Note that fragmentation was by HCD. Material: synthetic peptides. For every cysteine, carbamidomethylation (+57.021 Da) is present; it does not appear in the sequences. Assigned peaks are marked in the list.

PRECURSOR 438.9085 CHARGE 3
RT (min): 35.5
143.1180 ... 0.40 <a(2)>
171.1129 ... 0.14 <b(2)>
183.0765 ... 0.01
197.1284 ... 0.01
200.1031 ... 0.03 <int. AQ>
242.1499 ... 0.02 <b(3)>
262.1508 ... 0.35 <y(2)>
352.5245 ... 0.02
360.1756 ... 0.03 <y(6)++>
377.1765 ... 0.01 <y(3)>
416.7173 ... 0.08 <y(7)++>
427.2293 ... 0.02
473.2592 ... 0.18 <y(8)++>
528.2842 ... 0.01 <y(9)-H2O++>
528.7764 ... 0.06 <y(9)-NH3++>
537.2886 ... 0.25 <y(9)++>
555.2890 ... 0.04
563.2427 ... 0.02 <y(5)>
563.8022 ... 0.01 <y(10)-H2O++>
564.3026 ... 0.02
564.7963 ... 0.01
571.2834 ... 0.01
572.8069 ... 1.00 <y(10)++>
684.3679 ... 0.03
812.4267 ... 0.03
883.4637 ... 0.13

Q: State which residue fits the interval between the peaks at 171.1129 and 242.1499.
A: The step is 71.0370; alanine (A) has residue mass 71.0371 and matches it.

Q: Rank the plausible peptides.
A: GLAQLLRGEDSR
Probability: 0.99